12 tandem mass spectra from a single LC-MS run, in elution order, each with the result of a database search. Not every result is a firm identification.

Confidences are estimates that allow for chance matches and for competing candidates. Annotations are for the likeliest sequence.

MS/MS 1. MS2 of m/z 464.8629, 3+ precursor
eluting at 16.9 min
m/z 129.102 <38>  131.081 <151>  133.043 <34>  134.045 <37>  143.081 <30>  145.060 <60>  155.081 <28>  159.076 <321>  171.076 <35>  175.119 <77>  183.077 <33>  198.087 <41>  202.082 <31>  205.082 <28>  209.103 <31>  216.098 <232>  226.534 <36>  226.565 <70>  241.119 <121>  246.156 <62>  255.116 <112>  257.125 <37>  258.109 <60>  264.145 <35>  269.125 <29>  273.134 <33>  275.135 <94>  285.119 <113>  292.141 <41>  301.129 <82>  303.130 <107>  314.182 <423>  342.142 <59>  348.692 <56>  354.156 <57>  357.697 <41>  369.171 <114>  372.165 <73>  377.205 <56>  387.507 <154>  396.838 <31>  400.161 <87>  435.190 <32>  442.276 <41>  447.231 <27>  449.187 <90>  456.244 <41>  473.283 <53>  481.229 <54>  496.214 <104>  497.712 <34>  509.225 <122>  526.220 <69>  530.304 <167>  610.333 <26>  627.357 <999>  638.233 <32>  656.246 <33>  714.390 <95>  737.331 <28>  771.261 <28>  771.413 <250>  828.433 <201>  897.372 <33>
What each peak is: 509.23 -> b4, 369.17 -> b6++, 255.12 -> b4++, 496.21 -> y5, 449.19 -> b7++, 301.13 -> b2, 372.17 -> b3, 526.22 -> b9++, 342.14 -> y3, 354.16 -> b3-H2O, 481.23 -> a4, 134.05 -> y1, 133.04 -> C(cam) immonium, 497.71 -> b8++, 897.37 -> b7, 656.25 -> y6, 273.13 -> a2, 638.23 -> y6-H2O, 205.08 -> y2, 737.33 -> b6
Sequence: HYAHIDC[Carbamidomethyl]PGHAD, 99%
Modifications: carbamidomethylation on C7
Theoretical neutral mass: 1391.5677 Da
Backbone bonds with an ion: 9 of 11
Observed mass: 1391.567 Da

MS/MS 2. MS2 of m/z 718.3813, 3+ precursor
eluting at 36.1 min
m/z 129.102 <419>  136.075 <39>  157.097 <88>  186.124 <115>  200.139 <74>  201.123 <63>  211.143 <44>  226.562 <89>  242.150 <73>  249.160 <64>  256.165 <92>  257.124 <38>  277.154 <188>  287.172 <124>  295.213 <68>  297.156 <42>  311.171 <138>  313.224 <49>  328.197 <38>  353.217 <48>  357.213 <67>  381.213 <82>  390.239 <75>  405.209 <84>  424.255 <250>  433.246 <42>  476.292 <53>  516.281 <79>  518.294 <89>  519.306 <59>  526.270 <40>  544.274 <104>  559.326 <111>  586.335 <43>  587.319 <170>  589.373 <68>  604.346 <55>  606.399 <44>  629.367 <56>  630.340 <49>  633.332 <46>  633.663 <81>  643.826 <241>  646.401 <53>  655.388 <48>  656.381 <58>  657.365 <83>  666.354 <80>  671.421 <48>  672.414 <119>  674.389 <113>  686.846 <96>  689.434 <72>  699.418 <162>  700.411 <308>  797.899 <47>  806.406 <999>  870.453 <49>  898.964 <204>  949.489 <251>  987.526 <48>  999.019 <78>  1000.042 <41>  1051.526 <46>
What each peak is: 806.41 -> y16++, 129.10 -> a2, 949.49 -> y19++, 643.83 -> y13++, 898.96 -> y18++, 287.17 -> internal TGK, 256.17 -> b3, 157.10 -> b2, 633.66 -> y19+++ isotope, 666.35 -> y20+++, 999.02 -> y20++, 357.21 -> b4, 519.31 -> b11++, 870.45 -> y17++, 797.90 -> y16-NH3++, 633.33 -> y19+++
Sequence: GVVTGKPLDLGGSEGRPEATGR, 90%
Modifications: none
Theoretical neutral mass: 2152.1236 Da
Backbone bonds with an ion: 7 of 21
Observed mass: 2152.122 Da

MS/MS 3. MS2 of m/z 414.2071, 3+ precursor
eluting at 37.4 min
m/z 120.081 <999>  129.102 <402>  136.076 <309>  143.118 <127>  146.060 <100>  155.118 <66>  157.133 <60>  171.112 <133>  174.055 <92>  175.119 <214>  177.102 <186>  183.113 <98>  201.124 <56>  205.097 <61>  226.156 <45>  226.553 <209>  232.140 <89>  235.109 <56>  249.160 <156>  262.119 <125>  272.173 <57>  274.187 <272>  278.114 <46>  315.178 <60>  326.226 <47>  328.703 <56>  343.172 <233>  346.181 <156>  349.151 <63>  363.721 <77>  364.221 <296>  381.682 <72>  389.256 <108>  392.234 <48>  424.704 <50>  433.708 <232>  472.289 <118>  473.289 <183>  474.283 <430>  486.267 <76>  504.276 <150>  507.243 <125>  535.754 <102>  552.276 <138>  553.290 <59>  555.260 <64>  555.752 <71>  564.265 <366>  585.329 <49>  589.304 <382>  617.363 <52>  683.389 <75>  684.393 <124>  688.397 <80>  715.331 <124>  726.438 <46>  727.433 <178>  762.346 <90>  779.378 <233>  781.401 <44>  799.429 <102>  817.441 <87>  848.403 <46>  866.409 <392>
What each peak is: 120.08 -> F immonium, 866.41 -> y7, 589.30 -> y5, 564.27 -> y10++, 779.38 -> y6, 433.71 -> y7++, 175.12 -> y1, 177.10 -> internal GF-CO, 346.18 -> y3, 171.11 -> b2, 143.12 -> a2, 262.12 -> internal GGF, 507.24 -> y8++, 535.75 -> y9++, 762.35 -> y6-NH3, 232.14 -> y2, 381.68 -> y6-NH3++, 555.75 -> y10-NH3++, 555.26 -> y10-H2O++, 349.15 -> internal GGFS, 205.10 -> internal GF, 235.11 -> internal FS, 424.70 -> y7-H2O++, 848.40 -> y7-H2O, 278.11 -> internal SW[Trp->Kynurenin]
Sequence: LGGFSW[Trp->Kynurenin]DKNGR, 90%
Modifications: oxidation to kynurenine on W6
Theoretical neutral mass: 1239.5996 Da
Backbone bonds with an ion: 9 of 10
Observed mass: 1239.599 Da

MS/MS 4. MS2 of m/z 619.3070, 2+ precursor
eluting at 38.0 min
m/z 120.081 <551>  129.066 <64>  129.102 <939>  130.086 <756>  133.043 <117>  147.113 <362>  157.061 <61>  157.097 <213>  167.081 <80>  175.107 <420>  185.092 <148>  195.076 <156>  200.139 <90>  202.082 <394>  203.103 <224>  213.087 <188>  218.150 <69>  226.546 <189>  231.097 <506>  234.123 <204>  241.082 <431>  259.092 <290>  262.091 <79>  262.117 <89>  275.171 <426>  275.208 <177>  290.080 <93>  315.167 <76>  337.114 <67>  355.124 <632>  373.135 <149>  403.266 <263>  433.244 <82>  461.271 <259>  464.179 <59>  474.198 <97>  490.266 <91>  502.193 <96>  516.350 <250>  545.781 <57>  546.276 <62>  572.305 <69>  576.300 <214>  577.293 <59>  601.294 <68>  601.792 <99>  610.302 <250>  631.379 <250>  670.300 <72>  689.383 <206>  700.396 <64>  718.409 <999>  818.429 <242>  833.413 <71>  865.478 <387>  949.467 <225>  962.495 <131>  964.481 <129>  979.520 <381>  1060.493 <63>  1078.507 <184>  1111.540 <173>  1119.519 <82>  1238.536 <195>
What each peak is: 718.41 -> y7, 129.10 -> y1-H2O, 130.09 -> y1-NH3, 355.12 -> b3-H2O, 120.08 -> F immonium, 231.10 -> a2, 241.08 -> b2-H2O, 275.17 -> y3, 865.48 -> y8, 979.52 -> y9, 147.11 -> y1, 259.09 -> b2, 403.27 -> y4, 631.38 -> y6, 610.30 -> precursor-H2O++, 516.35 -> y5, 234.12 -> internal NF-CO, 373.14 -> b3, 962.50 -> y9-NH3, 502.19 -> b4-H2O, 490.27 -> y9++, 200.14 -> y2-H2O, 262.12 -> internal NF, 433.24 -> y8++, 218.15 -> y2, 129.07 -> internal GA, 700.40 -> y7-H2O, 546.28 -> y10-NH3++, 464.18 -> internal NFSD, 545.78 -> y10-H2O++
Sequence: EENFSDIKGAK, 99%
Modifications: none
Theoretical neutral mass: 1236.5986 Da
Backbone bonds with an ion: 9 of 10
Observed mass: 1236.599 Da

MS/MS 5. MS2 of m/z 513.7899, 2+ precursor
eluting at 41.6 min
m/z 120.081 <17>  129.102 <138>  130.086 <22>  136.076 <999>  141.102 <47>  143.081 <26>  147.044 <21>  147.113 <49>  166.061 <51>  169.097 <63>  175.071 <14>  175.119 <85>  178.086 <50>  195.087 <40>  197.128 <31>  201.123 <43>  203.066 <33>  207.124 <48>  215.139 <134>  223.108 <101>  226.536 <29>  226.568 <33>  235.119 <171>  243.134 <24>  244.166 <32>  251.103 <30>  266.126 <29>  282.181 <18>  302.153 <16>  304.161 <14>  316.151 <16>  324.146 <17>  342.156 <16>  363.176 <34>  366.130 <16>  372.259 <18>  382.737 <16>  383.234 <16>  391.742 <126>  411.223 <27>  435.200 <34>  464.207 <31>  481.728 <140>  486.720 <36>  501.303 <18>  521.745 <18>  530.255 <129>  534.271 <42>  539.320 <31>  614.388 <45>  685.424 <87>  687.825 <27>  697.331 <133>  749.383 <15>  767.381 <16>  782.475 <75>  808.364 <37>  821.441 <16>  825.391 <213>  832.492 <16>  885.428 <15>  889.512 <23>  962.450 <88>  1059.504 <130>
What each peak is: 129.10 -> y1-H2O, 685.42 -> y7, 147.11 -> y1, 195.09 -> b2, 889.51 -> y9, 130.09 -> y1-NH3, 324.15 -> b3-H2O, 120.08 -> F immonium, 767.38 -> b8, 832.49 -> y8, 342.16 -> b3
Sequence: HGFPGTLGIK, 85%
Modifications: none
Theoretical neutral mass: 1025.5658 Da
Backbone bonds with an ion: 5 of 9
Observed mass: 1025.565 Da

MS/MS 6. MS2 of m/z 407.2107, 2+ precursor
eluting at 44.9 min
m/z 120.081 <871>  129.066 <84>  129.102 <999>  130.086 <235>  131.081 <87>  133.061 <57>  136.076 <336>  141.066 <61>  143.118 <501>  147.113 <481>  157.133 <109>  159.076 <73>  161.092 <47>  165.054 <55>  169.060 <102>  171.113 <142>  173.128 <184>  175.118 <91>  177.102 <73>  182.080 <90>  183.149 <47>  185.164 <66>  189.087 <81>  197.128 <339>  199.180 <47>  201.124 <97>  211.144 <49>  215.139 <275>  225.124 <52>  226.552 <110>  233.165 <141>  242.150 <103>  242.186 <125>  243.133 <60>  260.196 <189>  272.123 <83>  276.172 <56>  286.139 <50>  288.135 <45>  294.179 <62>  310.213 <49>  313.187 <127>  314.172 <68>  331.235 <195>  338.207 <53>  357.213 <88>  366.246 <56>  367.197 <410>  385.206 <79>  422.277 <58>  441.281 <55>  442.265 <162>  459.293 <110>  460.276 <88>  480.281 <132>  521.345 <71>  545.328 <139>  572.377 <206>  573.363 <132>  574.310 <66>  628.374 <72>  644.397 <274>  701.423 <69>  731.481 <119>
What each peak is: 120.08 -> F immonium, 367.20 -> y3, 136.08 -> Y immonium, 480.28 -> y4, 169.06 -> b2-H2O, 182.08 -> y1, 159.08 -> a2
Sequence: EGFIKGY, 35%
Observed mass: 812.407 Da

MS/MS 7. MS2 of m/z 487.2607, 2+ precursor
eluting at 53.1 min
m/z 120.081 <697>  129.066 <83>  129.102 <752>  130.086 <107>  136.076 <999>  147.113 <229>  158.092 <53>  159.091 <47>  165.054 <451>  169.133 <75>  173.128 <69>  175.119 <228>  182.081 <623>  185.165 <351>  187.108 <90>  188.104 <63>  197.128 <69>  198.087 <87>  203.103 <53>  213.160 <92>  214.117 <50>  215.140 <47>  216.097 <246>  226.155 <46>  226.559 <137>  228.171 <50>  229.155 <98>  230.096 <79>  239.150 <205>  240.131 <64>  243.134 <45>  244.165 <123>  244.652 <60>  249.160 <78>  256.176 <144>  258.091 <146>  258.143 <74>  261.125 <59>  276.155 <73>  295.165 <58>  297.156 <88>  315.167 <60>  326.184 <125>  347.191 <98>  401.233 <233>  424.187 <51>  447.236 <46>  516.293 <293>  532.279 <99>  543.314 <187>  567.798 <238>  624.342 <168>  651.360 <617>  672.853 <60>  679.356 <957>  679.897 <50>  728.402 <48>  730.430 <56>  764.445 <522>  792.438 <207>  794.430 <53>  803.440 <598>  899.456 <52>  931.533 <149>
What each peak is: 136.08 -> Y immonium, 679.36 -> b5, 182.08 -> y1, 651.36 -> a5, 764.45 -> a6, 516.29 -> b4, 792.44 -> b6, 239.15 -> b2-NH3, 256.18 -> b2, 295.17 -> y2, 424.19 -> internal PYY
Sequence: VRPYYIY, 90%
Modifications: none
Theoretical neutral mass: 972.5069 Da
Backbone bonds with an ion: 4 of 6
Observed mass: 972.507 Da

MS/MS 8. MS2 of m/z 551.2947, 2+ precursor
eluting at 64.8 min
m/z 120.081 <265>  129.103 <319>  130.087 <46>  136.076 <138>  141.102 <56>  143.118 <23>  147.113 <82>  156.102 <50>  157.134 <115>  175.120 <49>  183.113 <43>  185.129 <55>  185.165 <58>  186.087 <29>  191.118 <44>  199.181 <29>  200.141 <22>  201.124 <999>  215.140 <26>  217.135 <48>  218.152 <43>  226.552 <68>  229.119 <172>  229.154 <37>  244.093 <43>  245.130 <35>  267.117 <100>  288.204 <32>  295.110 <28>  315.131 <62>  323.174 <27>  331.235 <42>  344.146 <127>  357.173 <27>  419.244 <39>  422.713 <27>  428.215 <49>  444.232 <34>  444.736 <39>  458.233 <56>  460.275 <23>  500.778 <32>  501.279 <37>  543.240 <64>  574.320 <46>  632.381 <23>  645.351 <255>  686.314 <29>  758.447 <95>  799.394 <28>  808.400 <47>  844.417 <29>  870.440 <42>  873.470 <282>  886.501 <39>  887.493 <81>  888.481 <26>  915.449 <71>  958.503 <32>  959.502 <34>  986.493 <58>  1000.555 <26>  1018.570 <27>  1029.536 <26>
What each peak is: 201.12 -> a2, 129.10 -> y1-H2O, 873.47 -> y8, 229.12 -> b2, 344.15 -> b3, 157.13 -> internal IA-CO, 758.45 -> y7, 147.11 -> y1, 315.13 -> internal ANE, 185.13 -> internal IA, 428.22 -> internal IANE, 130.09 -> y1-NH3, 574.32 -> y5, 218.15 -> y2, 244.09 -> internal NE, 331.24 -> y3, 186.09 -> internal AN, 460.28 -> y4, 200.14 -> y2-H2O
Sequence: DIDIANELAK, 99%
Modifications: none
Theoretical neutral mass: 1100.5714 Da
Backbone bonds with an ion: 7 of 9
Observed mass: 1100.575 Da

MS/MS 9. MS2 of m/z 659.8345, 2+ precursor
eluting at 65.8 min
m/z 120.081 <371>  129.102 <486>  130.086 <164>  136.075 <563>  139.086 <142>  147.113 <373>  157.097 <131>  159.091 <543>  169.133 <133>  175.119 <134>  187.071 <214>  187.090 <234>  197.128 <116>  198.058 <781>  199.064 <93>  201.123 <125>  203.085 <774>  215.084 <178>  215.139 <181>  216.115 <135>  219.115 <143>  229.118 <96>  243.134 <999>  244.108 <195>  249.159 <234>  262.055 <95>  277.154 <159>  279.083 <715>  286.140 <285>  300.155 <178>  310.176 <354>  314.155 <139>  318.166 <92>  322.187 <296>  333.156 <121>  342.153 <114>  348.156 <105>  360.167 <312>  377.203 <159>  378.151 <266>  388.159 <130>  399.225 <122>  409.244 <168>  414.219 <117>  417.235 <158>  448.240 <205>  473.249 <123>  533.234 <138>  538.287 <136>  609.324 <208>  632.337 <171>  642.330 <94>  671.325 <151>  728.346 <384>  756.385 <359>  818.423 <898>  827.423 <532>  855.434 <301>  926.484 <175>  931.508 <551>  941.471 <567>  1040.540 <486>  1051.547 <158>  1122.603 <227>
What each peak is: 818.42 -> y8, 931.51 -> y9, 159.09 -> W immonium, 129.10 -> y1-H2O, 147.11 -> y1, 360.17 -> a4, 448.24 -> y4, 130.09 -> y1-NH3, 377.20 -> y3, 388.16 -> b4
Sequence: GSGWLGEAIATEK, 85%
Modifications: none
Theoretical neutral mass: 1317.6565 Da
Backbone bonds with an ion: 5 of 12
Observed mass: 1317.654 Da

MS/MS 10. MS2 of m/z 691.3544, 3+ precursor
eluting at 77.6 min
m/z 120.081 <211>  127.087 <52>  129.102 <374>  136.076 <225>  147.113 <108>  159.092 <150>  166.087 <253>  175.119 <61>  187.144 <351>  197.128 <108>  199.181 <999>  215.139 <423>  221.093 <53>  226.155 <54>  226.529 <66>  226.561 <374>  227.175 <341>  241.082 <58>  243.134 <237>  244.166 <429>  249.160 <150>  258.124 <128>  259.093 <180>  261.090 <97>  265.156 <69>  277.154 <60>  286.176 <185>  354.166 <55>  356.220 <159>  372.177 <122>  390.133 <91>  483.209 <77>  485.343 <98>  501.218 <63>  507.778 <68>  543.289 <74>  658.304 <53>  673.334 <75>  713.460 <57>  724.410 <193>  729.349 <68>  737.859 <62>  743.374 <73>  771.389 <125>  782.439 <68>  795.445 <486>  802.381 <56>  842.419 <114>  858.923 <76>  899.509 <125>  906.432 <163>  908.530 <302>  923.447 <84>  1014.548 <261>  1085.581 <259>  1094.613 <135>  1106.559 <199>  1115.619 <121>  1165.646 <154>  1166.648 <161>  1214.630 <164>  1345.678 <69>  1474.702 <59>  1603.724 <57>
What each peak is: 199.18 -> a2, 244.17 -> y2, 129.10 -> y1-H2O, 227.18 -> b2, 1014.55 -> y9, 1085.58 -> y10, 1214.63 -> y11, 906.43 -> b16-NH3++, 356.22 -> b3, 899.51 -> y8, 372.18 -> internal ELE, 147.11 -> y1, 485.34 -> y4, 390.13 -> internal EEM, 923.45 -> y16++, 858.92 -> y15++, 673.33 -> y12++, 543.29 -> y10++, 1345.68 -> y12, 507.78 -> y9++, 729.35 -> y13-NH3++, 501.22 -> internal ELEE, 737.86 -> y13++, 1474.70 -> y13, 1603.72 -> y14, 713.46 -> y6, 802.38 -> y14++, 354.17 -> internal ELE-H2O, 226.16 -> y2-H2O
Sequence: LIELEEMEAN[Deamidated]GELDKLPK, 99%
Modifications: deamidation on N10
Theoretical neutral mass: 2071.0395 Da
Backbone bonds with an ion: 13 of 17
Observed mass: 2071.041 Da

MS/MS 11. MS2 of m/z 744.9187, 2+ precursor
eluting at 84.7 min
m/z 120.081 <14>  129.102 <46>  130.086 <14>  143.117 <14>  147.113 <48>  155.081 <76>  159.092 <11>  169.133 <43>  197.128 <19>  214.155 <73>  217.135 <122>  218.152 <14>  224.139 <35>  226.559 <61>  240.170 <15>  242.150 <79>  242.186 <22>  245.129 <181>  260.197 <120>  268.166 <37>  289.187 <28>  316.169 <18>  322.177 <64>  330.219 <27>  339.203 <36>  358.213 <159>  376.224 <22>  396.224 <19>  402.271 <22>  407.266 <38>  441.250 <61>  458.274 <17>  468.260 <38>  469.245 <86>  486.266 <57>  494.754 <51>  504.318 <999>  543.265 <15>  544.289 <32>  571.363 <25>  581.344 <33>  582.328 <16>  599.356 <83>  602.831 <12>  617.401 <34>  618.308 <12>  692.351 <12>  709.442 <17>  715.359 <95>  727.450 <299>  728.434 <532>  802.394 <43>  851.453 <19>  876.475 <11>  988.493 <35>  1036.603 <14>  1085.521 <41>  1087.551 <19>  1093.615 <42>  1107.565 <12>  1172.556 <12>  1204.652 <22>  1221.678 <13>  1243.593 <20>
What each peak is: 155.08 -> b2, 494.75 -> b10++, 147.11 -> y1, 129.10 -> y1-H2O, 1093.62 -> y11, 268.17 -> b3, 544.29 -> b11++, 289.19 -> y3, 1204.65 -> y12-NH3, 402.27 -> y4, 396.22 -> b4, 240.17 -> a3, 1036.60 -> y10, 130.09 -> y1-NH3, 218.15 -> y2, 1221.68 -> y12, 602.83 -> y12-NH3++
Sequence: PGIQGGPLMHVIAAK, 90%
Modifications: none
Theoretical neutral mass: 1487.8283 Da
Backbone bonds with an ion: 9 of 14
Observed mass: 1487.823 Da

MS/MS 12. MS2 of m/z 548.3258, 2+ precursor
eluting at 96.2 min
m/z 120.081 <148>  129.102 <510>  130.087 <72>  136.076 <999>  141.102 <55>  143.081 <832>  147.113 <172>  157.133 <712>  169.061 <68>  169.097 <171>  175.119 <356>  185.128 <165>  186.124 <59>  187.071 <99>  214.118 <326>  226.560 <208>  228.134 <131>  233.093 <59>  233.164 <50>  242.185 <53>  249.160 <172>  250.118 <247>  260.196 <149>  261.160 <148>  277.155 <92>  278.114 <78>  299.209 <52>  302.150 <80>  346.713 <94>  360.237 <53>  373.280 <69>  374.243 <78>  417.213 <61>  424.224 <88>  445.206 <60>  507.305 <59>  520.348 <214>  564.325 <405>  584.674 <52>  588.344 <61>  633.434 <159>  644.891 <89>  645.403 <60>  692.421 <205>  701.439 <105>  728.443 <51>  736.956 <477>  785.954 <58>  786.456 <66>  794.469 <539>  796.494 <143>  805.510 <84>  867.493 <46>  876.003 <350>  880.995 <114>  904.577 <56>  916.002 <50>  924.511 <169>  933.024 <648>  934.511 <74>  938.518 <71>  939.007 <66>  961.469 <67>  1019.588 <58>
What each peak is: 136.08 -> Y immonium, 129.10 -> y1-H2O, 520.35 -> y4, 147.11 -> y1, 633.43 -> y5, 260.20 -> y2, 120.08 -> F immonium, 796.49 -> y6, 187.07 -> b2, 424.22 -> internal YIF, 374.24 -> internal IFL, 130.09 -> y1-NH3, 373.28 -> y3, 169.06 -> b2-H2O, 445.21 -> b4-H2O, 242.19 -> y2-H2O
Sequence: EGLYIFLLK, 98%
Modifications: none
Theoretical neutral mass: 1094.6376 Da
Backbone bonds with an ion: 7 of 8
Observed mass: 1094.637 Da

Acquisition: In terms of species, the sample is from Fervidobacterium pennivorans DSM 9078. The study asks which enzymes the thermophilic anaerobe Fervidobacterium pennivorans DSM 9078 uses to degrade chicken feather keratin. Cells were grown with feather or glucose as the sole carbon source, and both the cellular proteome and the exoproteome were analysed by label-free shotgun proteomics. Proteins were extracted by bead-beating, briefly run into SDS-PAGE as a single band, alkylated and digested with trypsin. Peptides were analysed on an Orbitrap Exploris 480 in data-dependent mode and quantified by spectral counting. Experimental condition: strain: DSM 9078; genome: CP003260. The proteins were cleaved with trypsin. Instrument: Orbitrap Exploris 480.